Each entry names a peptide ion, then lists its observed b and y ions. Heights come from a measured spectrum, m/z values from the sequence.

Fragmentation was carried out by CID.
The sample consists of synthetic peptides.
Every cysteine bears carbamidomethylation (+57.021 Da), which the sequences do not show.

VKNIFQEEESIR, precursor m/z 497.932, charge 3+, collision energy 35
175.119 37 y1
188.121 2 y3(2+)
228.152 37 b4(2+)
228.171 37 b2
252.642 3 y4(2+)
288.203 48 y2
301.687 14 b5(2+)
317.164 17 y5(2+)
342.214 16 b3
365.716 28 b6(2+)
375.235 63 y3
381.685 22 y6(2+)
430.237 50 b7(2+)
445.714 64 y7(2+)
455.298 78 b4
504.278 69 y4
519.249 70 y8(2+)
559.280 28 b9(2+)
602.366 66 b5
602.796 66 b10(2+)
632.812 43 y10(2+)
633.320 100 y5
659.338 17 b11(2+)
696.859 45 y11(2+)
730.425 28 b6
762.363 69 y6
859.467 11 b7
890.421 9 y7
988.510 6 b8
1037.490 6 y8
1204.584 1 b10

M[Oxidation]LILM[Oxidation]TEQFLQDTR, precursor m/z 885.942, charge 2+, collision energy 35
261.127 7 b2
276.167 22 y2
374.211 50 b3
391.194 27 y3
487.295 10 b4
519.252 50 y4
569.280 1 y9(2+)
632.336 43 y5
634.330 15 b5
642.798 3 y10(2+)
699.340 9 y11(2+)
735.378 8 b6
755.882 11 y12(2+)
779.405 51 y6
812.424 3 y13(2+)
864.421 20 b7
907.463 34 y7
992.479 23 b8
1036.506 32 y8
1137.553 66 y9
1139.547 27 b9
1252.632 35 b10
1284.589 69 y10
1380.690 38 b11
1397.673 100 y11
1495.717 21 b12
1510.757 19 y12
1596.765 11 b13
1623.841 1 y13

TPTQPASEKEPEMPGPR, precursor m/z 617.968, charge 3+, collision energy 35
199.108 4 b2
213.627 1 y4(2+)
272.172 1 y2
279.147 1 y5(2+)
300.155 1 b3
329.193 1 y3
343.668 1 y6(2+)
392.195 24 y7(2+)
426.246 26 y4
428.214 15 b4
456.716 1 y8(2+)
520.763 6 y9(2+)
525.267 1 b5
535.262 20 b10(2+)
557.286 13 y5
583.788 2 b11(2+)
596.304 3 b6
628.801 4 y11(2+)
648.309 4 b12(2+)
664.319 5 y12(2+)
683.336 1 b7
686.329 3 y6
712.846 100 y13(2+)
713.830 95 b13(2+)
762.356 1 b14(2+)
776.875 5 y14(2+)
783.382 51 y7
790.867 1 b15(2+)
812.378 6 b8
827.399 43 y15(2+)
839.393 1 b16(2+)
875.925 4 y16(2+)
912.424 10 y8
940.473 7 b9
1040.519 1 y9
1069.516 6 b10
1166.569 1 b11
1169.562 1 y10
1256.594 1 y11
1295.611 1 b12
1327.631 1 y12
1424.684 1 y13
1426.652 1 b13

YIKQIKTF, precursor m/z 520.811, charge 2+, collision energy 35
166.086 13 y1
254.660 1 y4(2+)
267.134 46 y2
267.158 46 b4(2+)
277.155 29 b2
382.737 50 y6(2+)
387.747 8 b6(2+)
395.229 19 y3
405.250 6 b3
438.271 100 b7(2+)
439.279 16 y7(2+)
508.313 13 y4
533.308 16 b4
636.372 23 y5
646.392 38 b5
764.466 96 y6
774.487 61 b6
875.535 7 b7
877.551 4 y7

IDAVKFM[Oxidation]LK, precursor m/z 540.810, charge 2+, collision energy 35
229.118 16 b2
260.197 2 y2
300.155 19 b3
337.697 1 b6(2+)
341.701 6 y5(2+)
391.236 1 y6(2+)
399.224 10 b4
407.232 5 y3
411.215 1 b7(2+)
426.754 100 y7(2+)
467.757 1 b8(2+)
484.268 50 y8(2+)
527.319 2 b5
554.301 30 y4
674.387 3 b6
682.396 40 y5
781.464 15 y6
821.423 4 b7
852.501 15 y7
934.507 7 b8
967.528 5 y8

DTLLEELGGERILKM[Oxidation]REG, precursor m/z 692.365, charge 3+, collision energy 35
205.082 1 y2
217.082 2 b2
318.660 1 y5(2+)
330.166 7 b3
361.183 1 y3
375.202 1 y6(2+)
443.250 4 b4
508.218 2 y4
509.795 4 y8(2+)
572.293 4 b5
574.316 2 y9(2+)
602.827 8 y10(2+)
607.307 3 b11(2+)
631.338 33 y11(2+)
636.313 4 y5
663.849 1 b12(2+)
687.880 1 y12(2+)
701.335 2 b6
720.391 5 b13(2+)
749.397 3 y6
752.401 37 y13(2+)
814.419 3 b7
816.922 100 y14(2+)
862.482 1 y7
871.441 1 b8
873.464 88 y15(2+)
928.462 1 b9
930.006 34 y16(2+)
936.006 1 b16(2+)
980.530 1 y17(2+)
1000.528 1 b17(2+)
1018.583 1 y8
1057.505 1 b10
1147.625 1 y9
1213.606 1 b11
1326.690 1 b12
1439.774 1 b13

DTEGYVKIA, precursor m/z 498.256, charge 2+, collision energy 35
203.139 32 y2
217.082 12 b2
297.186 1 y5(2+)
325.697 1 y6(2+)
331.234 32 y3
346.124 7 b3
390.219 6 y7(2+)
397.190 14 b7(2+)
403.146 6 b4
430.302 34 y4
440.742 4 y8(2+)
453.732 50 b8(2+)
566.209 21 b5
593.366 11 y5
650.387 41 y6
665.278 50 b6
779.430 31 y7
793.373 100 b7
880.477 1 y8
906.457 49 b8

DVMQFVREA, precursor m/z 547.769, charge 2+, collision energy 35
215.103 17 b2
219.098 8 y2
311.171 1 y5(2+)
346.143 16 b3
375.199 95 y3
375.201 95 y6(2+)
438.723 10 b7(2+)
440.721 71 y7(2+)
474.202 68 b4
474.267 68 y4
490.255 8 y8(2+)
503.245 75 b8(2+)
621.270 100 b5
621.336 100 y5
720.339 67 b6
749.394 42 y6
876.440 47 b7
880.435 32 y7
979.503 1 y8
1005.482 7 b8

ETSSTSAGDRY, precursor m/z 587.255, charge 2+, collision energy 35
182.081 7 y1
231.098 4 b2
291.138 1 y5(2+)
318.130 2 b3
334.654 1 y6(2+)
338.182 14 y2
385.177 1 y7(2+)
405.162 1 b4
428.693 2 y8(2+)
453.209 15 y3
472.209 10 y9(2+)
496.718 10 b10(2+)
506.209 5 b5
510.231 100 y4
522.733 2 y10(2+)
581.268 39 y5
593.241 1 b6
664.278 4 b7
668.300 90 y6
721.300 1 b8
769.348 29 y7
836.327 2 b9
856.380 12 y8
943.412 21 y9
992.428 5 b10
1044.459 1 y10

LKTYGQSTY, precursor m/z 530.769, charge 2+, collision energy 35
182.081 49 y1
242.186 47 b2
282.163 1 b5(2+)
283.129 20 y2
343.234 11 b3
346.192 1 b6(2+)
370.161 41 y3
389.708 1 b7(2+)
440.232 6 b8(2+)
474.227 1 y8(2+)
498.219 10 y4
506.297 48 b4
555.241 32 y5
563.319 10 b5
691.377 100 b6
718.304 15 y6
778.409 24 b7
819.352 99 y7
879.457 93 b8
947.447 10 y8

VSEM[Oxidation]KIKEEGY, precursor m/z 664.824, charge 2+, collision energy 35
182.081 1 y1
187.108 1 b2
239.103 13 y2
313.145 1 y5(2+)
316.150 6 b3
368.145 5 y3
416.733 3 b7(2+)
433.735 5 y7(2+)
463.186 16 b4
481.255 11 b8(2+)
497.188 11 y4
507.252 44 y8(2+)
545.776 72 b9(2+)
571.774 27 y9(2+)
574.287 79 b10(2+)
591.281 21 b5
615.290 100 y10(2+)
625.283 78 y5
704.365 52 b6
738.367 57 y6
832.460 29 b7
866.462 34 y7
961.502 22 b8
1013.497 20 y8
1090.545 11 b9
1142.540 7 y9
1147.566 3 b10
1229.572 3 y10

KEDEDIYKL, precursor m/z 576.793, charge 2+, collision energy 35
258.145 3 b2
260.197 19 y2
309.124 1 b5(2+)
326.189 1 y5(2+)
373.172 8 b3
423.260 14 y3
447.198 1 b7(2+)
448.224 1 y7(2+)
502.214 13 b4
511.245 73 b8(2+)
536.344 22 y4
617.241 25 b5
651.371 6 y5
730.325 30 b6
780.414 13 y6
893.389 100 b7
895.441 19 y7
1021.484 15 b8
1024.483 29 y8

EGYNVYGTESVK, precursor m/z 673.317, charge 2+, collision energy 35
246.181 1 y2
333.213 3 y3
350.135 1 b3
392.198 1 y7(2+)
441.732 1 y8(2+)
462.256 5 y4
464.178 2 b4
498.753 1 y9(2+)
563.246 17 b5
563.304 17 y5
580.285 5 y10(2+)
608.796 1 y11(2+)
620.325 45 y6
726.309 5 b6
783.331 100 b7
783.388 100 y7
882.457 13 y8
884.378 1 b8
996.500 10 y9
1013.421 1 b9
1100.453 1 b10
1159.563 1 y10
1199.521 1 b11
1216.584 1 y11

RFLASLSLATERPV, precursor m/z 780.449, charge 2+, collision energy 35
304.177 1 b2
371.240 8 y3
388.227 1 b7(2+)
393.229 1 y7(2+)
417.261 2 b3
480.287 1 b9(2+)
488.298 1 b4
493.287 1 y9(2+)
500.283 3 y4
536.803 1 y10(2+)
572.322 1 y11(2+)
575.330 6 b5
595.332 1 b11(2+)
601.330 3 y5
672.367 7 y6
673.383 100 b12(2+)
688.414 5 b6
785.452 1 y7
872.484 6 y8
888.530 7 b8
959.567 10 b9
985.568 3 y9
1060.615 6 b10
1072.600 4 y10
1143.637 4 y11
1189.658 20 b11
1256.721 6 y12
1345.759 1 b12
1403.789 9 y13